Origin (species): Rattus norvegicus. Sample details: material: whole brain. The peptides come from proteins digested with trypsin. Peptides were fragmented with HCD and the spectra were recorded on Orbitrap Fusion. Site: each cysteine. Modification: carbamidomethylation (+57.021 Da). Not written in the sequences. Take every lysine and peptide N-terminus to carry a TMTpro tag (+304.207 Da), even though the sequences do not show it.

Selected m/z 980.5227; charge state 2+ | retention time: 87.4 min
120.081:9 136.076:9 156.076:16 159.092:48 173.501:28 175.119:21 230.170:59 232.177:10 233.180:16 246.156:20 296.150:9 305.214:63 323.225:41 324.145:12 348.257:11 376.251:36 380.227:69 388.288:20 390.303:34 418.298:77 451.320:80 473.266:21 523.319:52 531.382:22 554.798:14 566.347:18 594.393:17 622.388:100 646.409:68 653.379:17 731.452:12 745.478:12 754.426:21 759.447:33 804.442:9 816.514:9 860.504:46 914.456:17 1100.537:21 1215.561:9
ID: ILDVDWCTSDK
Estimated confidence: confident
Modifications: only the fixed ones
Fragment ions: y1 (451.320), b1 (418.298), b3 (646.409), tag ion (305.214), imm W (159.092), b5 (860.504), a1 (390.303), b2 (531.382), y6 (1100.537), y4 (754.426), y2 (566.347), y5 (914.456), y3 (653.379), b4 (745.478), y7 (1215.561)